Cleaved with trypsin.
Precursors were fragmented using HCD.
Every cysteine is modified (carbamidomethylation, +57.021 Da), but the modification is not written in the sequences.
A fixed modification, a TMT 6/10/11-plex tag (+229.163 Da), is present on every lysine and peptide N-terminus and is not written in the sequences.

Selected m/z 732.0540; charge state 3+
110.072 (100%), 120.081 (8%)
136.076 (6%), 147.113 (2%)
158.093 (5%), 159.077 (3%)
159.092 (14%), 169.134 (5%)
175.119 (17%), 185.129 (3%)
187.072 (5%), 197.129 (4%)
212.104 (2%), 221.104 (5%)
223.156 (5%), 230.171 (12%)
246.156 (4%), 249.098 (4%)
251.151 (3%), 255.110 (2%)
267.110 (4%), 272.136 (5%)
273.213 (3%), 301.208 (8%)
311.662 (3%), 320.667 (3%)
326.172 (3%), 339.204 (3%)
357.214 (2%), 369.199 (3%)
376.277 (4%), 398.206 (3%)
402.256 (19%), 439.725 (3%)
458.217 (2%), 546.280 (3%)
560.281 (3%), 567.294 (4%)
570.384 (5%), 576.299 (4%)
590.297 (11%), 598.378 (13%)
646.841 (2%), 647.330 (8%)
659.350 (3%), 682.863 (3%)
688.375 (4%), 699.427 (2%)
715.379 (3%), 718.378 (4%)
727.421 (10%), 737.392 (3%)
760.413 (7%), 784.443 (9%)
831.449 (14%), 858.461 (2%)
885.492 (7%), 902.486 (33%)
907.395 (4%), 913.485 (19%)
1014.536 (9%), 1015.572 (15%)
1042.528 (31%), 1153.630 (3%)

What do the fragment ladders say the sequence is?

Precursor (3+) at m/z 732.0540: neutral mass 2193.140 Da.

y ions, from the C-terminus, starting at water plus a proton (19.018):
y1 175.119: +156.101 = R
y(n) 546.280: +371.161 = a stretch of undetermined residues
y(n) 647.330: +101.050 = T
y(n) 760.413: +113.083 = L/I
y(n) 831.449: +71.036 = A
y(n) 902.486: +71.037 = A
y(n) 1015.572: +113.086 = L/I
MH+ exceeds the last y ion by 1178.58, corresponding to a stretch of undetermined residues

The b ions, taken from the N-terminus, build up from a proton (1.007):
b1 301.208: +300.201 = A with the terminal +229.16
b2 402.256: +101.048 = T
b4 598.378: +196.122 = possibly P + V (order not shown)
b5 727.421: +129.043 = E
b6 784.443: +57.022 = G
b7 913.485: +129.042 = E
b8 1042.528: +129.043 = E

From b 1042.528, y 1015.572 and the neutral mass: 137.05 = H

Sequence with mass gaps: AT<gap 196.122>EGEEHLAALT<gap 371.161>R. L = Leu or Ile.

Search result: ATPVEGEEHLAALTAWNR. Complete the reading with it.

PV weighs 196.121, for the gap of 196.122.
AWN weighs 371.159, for the gap of 371.161.
Total: 2193.138 Da calculated, 2193.140 Da from the precursor.

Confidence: 99%
Ions assigned: 175.12: y1+; 546.28: y4+; 647.33: y5+; 760.41: y6+; 831.45: y7+; 902.49: y8+; 1015.57: y9+; 301.21: b1+; 402.26: b2+; 598.38: b4+; 727.42: b5+; 784.44: b6+; 913.49: b7+; 1042.53: b8+; 590.30: b9++; 646.84: b10++; 158.09: y1-NH3+; 272.14: y2-NH3+; 458.22: y3-NH3+; 273.21: a1+; 570.38: a4+; 699.43: a5+; 885.49: a7+; 1014.54: a8+; 159.08: int. EG-CO; 169.13: int. PV-CO; 185.13: int. LA; 187.07: int. EG; 197.13: int. PV; 223.16: int. HL-CO; 249.10: int. EH-H2O; 251.15: int. HL; 267.11: int. EH; 326.17: int. PVE; 357.21: int. AALT; 110.07: imm(H); 159.09: imm(W); 230.17: whole tag